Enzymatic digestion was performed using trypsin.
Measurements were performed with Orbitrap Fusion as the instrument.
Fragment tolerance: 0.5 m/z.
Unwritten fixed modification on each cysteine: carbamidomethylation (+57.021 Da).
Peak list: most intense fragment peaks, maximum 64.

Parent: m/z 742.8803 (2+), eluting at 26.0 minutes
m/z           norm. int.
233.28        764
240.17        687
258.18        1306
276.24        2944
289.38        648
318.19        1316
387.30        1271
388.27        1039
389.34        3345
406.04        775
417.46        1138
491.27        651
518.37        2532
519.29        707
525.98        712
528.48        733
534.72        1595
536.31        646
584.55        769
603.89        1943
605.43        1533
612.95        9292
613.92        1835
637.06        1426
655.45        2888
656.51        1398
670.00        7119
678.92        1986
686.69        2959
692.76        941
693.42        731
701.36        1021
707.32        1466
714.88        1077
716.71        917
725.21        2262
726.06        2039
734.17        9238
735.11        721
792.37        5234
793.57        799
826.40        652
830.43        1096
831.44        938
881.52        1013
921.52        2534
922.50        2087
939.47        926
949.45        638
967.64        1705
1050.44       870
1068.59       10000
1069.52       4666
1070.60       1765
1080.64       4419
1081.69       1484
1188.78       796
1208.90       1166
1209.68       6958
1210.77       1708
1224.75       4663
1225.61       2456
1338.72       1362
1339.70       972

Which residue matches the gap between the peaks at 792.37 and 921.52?
The spacing comes out at 129.15. That corresponds to glutamate (E), residue mass 129.04.

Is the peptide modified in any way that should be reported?
No, nothing to report.

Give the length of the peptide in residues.
The peptide is 12 residues long.

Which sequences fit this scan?
LFGVFEHHLEEK, very high

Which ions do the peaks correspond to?
276.24,y2
518.37,y4
655.45,y5
792.37,y6
921.52,y7
1068.59,y8
584.55,y9(2+)
1224.75,y10
612.95,y10(2+)
686.69,y11(2+)
318.19,b3
417.46,b4
693.42,b6
830.43,b7
967.64,b8
1080.64,b9
1209.68,b10
605.43,b10(2+)
1338.72,b11
670.00,b11(2+)
258.18,y2-18
387.30,y3-18
525.98,y8-18(2+)
603.89,y10-18(2+)
949.45,b8-18
233.28,a2
389.34,a4
536.31,a5
734.17,precursor-18(2+)
519.29,y4 iso1
656.51,y5 iso1
793.57,y6 iso1
1069.52,y8 iso1
1081.69,b9 iso1
1210.77,b10 iso1
1225.61,y10 iso1
1339.70,b11 iso1